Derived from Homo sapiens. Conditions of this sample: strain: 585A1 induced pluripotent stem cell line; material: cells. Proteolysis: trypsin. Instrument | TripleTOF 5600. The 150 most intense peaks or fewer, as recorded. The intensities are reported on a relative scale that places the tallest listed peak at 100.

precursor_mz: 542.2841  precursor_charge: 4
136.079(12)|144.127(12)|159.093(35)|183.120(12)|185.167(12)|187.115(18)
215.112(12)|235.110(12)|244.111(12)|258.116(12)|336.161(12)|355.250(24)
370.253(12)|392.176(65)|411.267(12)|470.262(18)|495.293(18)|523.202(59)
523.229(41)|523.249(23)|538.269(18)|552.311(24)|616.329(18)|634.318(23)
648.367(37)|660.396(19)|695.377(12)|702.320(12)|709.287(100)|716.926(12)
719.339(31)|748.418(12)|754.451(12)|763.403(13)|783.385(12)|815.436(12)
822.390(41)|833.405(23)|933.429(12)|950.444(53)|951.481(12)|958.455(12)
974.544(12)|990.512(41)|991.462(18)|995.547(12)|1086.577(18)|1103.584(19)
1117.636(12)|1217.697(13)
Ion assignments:
ion	m/z
y3 +GC(cam)R	392.176
y4 +M	523.202
y5 +W	709.287
y6 +L	822.390
y7 +Q	950.444
b7	634.318
b10 +LNE	990.512
b11 +L	1103.584
y7-NH3	933.429
b7-H2O	616.329
b11-NH3	1086.577
internal-LNEL	470.262
immonium W	159.093
Best match: VPHATGALNELLQLWMGC(cam)R, probability 0.90
Modified residues: carbamidomethylation on C18; Formula: C95H152N28O26S2; Backbone bonds with an ion: 8 of 18; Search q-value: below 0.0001; Protein match: Integrator complex subunit 5 (INTS5, Q6P9B9); Residues: 166-184; Species: Homo sapiens; Observed mass: 2165.107 Da